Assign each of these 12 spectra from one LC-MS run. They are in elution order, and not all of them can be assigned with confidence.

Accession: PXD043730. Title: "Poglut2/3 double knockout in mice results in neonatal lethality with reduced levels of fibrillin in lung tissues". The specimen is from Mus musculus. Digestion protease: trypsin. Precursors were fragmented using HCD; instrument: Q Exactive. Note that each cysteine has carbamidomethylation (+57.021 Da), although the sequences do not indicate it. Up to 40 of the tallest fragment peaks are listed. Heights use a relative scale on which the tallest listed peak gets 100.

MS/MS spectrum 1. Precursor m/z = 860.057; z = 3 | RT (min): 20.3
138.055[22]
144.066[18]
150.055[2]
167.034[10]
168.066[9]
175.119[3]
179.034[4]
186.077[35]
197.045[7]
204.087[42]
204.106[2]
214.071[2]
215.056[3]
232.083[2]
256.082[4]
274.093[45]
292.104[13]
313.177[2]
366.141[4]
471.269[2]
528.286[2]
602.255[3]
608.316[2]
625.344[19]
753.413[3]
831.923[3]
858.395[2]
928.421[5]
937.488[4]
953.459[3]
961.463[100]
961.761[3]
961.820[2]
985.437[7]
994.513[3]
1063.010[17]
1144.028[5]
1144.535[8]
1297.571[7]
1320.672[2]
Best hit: SGDRGETGPAGPSGAPGPAGAR with O-linked sugar of composition HexNAc1Hex1NeuAc1 (+656.228 Da); the site is not settled, fairly confident
Assigned peaks: HexNAc fragment 138.055 | HexNAc fragment 144.066 | HexNAc-2H2O 168.066 | y1 175.119 | HexNAc-H2O 186.077 | HexNAc 204.087 | NeuAc-H2O 274.093 | NeuAc 292.104 | y7^2 313.177 | HexHexNAc 366.141 | y5 471.269 | y6 528.286 | b6 602.255 | y7-NH3 608.316 | y7 625.344 | y19^2 831.923 | b10 928.421 | y11 937.488 | Y0^2 961.463 | b11 985.437 | y12 994.513 | Y1^2 1063.010 | b15 1297.571 | y16 1320.672

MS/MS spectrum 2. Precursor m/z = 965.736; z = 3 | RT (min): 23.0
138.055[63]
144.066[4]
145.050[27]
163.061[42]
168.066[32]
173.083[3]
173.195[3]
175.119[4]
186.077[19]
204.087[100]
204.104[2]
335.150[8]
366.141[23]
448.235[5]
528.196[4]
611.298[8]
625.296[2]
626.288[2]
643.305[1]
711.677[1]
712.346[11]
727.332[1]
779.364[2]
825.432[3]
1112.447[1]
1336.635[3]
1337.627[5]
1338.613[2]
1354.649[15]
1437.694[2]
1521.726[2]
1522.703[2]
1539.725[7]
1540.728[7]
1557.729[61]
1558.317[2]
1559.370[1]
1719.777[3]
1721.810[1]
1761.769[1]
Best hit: EASQNLTYICR with an N-glycan of about 1541 Da, composition not settled, fairly confident
Assigned peaks: HexNAc fragment 138.055 | HexNAc fragment 144.066 | HexNAc-2H2O 168.066 | y1 175.119 | HexNAc-H2O 186.077 | HexNAc 204.087 | y2 335.150 | HexHexNAc 366.141 | y3 448.235 | Hex2HexNAc 528.196 | y4 611.298 | b6-H2O 625.296 | b6 643.305 | y5 712.346 | b7-NH3 727.332 | Y1^2 779.364 | y6 825.432 | Y0 1354.649 | Y1 1557.729

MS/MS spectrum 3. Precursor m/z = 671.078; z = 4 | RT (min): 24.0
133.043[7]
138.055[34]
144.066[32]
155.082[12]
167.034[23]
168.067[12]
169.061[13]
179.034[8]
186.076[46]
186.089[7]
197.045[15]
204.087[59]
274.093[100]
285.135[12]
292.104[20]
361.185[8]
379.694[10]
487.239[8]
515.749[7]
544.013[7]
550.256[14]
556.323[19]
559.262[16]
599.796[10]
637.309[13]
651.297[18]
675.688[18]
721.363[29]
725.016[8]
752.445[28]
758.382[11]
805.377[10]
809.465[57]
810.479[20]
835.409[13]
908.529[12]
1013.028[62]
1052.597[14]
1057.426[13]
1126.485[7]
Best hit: unknown

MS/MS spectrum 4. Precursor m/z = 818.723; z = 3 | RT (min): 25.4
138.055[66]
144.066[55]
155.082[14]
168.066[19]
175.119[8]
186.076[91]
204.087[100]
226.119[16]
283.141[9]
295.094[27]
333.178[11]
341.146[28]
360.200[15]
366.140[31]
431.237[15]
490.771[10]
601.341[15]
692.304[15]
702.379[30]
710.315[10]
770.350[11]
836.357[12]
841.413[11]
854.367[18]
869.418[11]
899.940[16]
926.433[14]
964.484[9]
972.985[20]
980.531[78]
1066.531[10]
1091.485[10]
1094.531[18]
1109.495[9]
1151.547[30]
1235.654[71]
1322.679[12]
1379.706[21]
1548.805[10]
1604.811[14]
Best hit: none found

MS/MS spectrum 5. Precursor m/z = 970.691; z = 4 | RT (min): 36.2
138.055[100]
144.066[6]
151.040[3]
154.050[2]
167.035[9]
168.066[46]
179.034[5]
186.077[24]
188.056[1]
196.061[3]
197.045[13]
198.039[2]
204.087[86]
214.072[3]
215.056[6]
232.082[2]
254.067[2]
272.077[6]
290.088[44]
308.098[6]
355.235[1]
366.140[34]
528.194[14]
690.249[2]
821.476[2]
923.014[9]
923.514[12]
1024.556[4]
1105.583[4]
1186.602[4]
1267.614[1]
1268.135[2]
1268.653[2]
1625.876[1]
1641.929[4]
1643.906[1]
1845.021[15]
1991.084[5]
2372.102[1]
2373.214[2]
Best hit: unidentified

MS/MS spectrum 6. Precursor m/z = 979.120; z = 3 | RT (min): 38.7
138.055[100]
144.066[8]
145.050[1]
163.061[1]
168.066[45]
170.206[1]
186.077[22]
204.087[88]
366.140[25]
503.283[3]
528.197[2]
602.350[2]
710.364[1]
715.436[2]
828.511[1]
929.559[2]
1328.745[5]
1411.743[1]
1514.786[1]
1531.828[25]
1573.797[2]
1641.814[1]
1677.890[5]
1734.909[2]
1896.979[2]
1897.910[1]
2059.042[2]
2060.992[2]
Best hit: GVN[+1606.5867]ETLLVNELK, fairly confident
Theoretical neutral mass: 2934.3214 Da | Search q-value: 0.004 | Protein match: Periostin (Postn, Q62009)
Assigned peaks: HexNAc fragment 138.055 | HexNAc fragment 144.066 | HexNAc-2H2O 168.066 | HexNAc-H2O 186.077 | HexNAc 204.087 | HexHexNAc 366.140 | y4 503.283 | Hex2HexNAc 528.197 | y5 602.350 | b7-NH3 710.364 | y6 715.436 | y7 828.511 | y8 929.559 | Y0 1328.745 | Y1 1531.828 | Y1+Fuc 1677.890 | Y2 1734.909 | Y3 1896.979

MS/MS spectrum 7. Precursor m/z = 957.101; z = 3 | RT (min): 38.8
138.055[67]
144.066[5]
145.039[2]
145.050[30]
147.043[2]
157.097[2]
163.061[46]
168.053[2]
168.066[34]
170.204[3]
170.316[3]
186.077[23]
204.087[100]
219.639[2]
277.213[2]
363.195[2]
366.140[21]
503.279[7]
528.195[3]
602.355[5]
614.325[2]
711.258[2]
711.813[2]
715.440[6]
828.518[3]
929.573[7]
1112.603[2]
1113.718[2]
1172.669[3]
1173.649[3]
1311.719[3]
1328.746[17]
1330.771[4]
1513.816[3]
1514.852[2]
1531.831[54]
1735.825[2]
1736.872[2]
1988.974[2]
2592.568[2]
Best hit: GVN[+1540.5285]ETLLVNELK, fairly confident
Theoretical neutral mass: 2868.2632 Da | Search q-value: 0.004 | Protein match: Periostin (Postn, Q62009)
Assigned peaks: HexNAc fragment 138.055 | HexNAc fragment 144.066 | b2 157.097 | HexNAc-2H2O 168.066 | HexNAc-H2O 186.077 | HexNAc 204.087 | HexHexNAc 366.140 | y4 503.279 | Hex2HexNAc 528.195 | y5 602.355 | b6 614.325 | y6 715.440 | y7 828.518 | y8 929.573 | y10 1172.669 | Y0 1328.746 | Y1 1531.831

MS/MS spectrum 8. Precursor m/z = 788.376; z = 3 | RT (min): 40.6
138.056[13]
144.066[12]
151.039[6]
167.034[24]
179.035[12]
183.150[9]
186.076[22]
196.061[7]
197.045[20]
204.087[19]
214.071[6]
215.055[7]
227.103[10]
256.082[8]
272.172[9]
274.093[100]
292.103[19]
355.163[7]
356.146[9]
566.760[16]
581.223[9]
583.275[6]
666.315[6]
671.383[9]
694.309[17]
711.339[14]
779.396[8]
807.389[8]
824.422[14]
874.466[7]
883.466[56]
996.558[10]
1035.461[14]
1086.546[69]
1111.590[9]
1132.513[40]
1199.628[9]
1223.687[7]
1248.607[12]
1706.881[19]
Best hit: AGPEENLIPDAQVT[+656.2276]PR, fairly confident
Theoretical neutral mass: 2362.0911 Da | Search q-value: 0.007 | Protein match: Fibulin-2 (Fbln2, P37889)
Assigned peaks: HexNAc fragment 138.056 | HexNAc fragment 144.066 | HexNAc-H2O 186.076 | HexNAc 204.087 | internal-PE 227.103 | y2 272.172 | NeuAc-H2O 274.093 | NeuAc 292.103 | b4 355.163 | internal-PEE 356.146 | b6-NH3 581.223 | internal-PEENL 583.275 | y6 671.383 | b7-NH3 694.309 | b7 711.339 | b8-NH3 807.389 | b8 824.422 | y8 883.466 | y9 996.558 | y11 1223.687 | Y0 1706.881

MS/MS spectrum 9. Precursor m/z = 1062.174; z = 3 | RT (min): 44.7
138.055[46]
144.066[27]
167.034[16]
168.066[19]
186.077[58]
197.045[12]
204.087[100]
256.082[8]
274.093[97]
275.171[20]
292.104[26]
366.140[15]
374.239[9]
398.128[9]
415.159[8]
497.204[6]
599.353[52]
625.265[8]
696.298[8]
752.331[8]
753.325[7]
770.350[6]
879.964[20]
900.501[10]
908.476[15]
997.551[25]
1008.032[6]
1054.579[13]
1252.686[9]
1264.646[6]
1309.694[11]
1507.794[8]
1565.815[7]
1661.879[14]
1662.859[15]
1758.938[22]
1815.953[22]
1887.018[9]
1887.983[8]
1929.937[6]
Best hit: GNDGAVGAAGPPGPTGPTGPPGFPGAVGAK + O-linked sugar of composition HexNAc1Hex1NeuAc1 (+656.228 Da) (site open), fairly confident
Assigned peaks: HexNAc fragment 138.055 | HexNAc fragment 144.066 | HexNAc-2H2O 168.066 | HexNAc-H2O 186.077 | HexNAc 204.087 | NeuAc-H2O 274.093 | y3 275.171 | NeuAc 292.104 | HexHexNAc 366.140 | y4 374.239 | b5-NH3 398.128 | b5 415.159 | b6-NH3 497.204 | y7 599.353 | b8-NH3 625.265 | b9-NH3 696.298 | b10-H2O 752.331 | b10-NH3 753.325 | b10 770.350 | y20^2 879.964 | y10 900.501 | y21^2 908.476 | y11 997.551 | y24^2 1008.032 | y12 1054.579 | y14 1252.686 | Y0^2 1264.646 | y15 1309.694 | y17 1507.794 | y19 1661.879 | y20 1758.938 | y21 1815.953 | b23 1929.937

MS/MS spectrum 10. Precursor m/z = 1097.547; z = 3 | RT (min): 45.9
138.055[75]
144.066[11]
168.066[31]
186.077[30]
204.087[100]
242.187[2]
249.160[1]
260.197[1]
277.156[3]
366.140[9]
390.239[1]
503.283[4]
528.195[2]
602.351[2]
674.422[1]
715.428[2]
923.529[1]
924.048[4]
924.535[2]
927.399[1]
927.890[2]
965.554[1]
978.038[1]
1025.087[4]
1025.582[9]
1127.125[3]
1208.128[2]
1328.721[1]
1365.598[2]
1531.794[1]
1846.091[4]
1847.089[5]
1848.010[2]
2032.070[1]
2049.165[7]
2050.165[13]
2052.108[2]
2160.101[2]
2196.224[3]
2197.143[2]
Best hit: IYLKGVNETLLVNELK plus an N-glycan near 1445 Da; its composition is open, fairly confident
Assigned peaks: HexNAc fragment 138.055 | HexNAc fragment 144.066 | HexNAc-2H2O 168.066 | HexNAc-H2O 186.077 | HexNAc 204.087 | y2-H2O 242.187 | a2 249.160 | y2 260.197 | b2 277.156 | HexHexNAc 366.140 | b3 390.239 | y4 503.283 | Hex2HexNAc 528.195 | y5 602.351 | b6 674.422 | y6 715.428 | Y0^2 923.529 | Y1^2 1025.087 | Y1^2 isotope 1025.582 | Y0 1846.091 | Y0 isotope 1847.089 | Y1 2049.165 | Y1 isotope 2050.165

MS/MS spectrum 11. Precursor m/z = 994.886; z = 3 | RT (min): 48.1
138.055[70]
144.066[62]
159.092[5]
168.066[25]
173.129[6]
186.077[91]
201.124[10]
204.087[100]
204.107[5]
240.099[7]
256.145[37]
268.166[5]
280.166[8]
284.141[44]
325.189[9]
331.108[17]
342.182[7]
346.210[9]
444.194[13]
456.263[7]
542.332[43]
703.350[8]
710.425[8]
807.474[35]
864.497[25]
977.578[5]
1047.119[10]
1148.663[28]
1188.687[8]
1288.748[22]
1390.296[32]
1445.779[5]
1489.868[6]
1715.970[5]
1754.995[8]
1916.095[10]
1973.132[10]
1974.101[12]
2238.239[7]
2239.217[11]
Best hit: unknown

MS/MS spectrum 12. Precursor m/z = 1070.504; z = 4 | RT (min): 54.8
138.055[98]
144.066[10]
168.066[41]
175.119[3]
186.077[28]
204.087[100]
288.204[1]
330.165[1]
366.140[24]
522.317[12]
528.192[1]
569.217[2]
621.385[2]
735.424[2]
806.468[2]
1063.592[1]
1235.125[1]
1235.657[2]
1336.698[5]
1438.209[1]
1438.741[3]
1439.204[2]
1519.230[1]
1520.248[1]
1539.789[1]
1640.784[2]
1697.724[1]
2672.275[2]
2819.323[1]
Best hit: no peptide assigned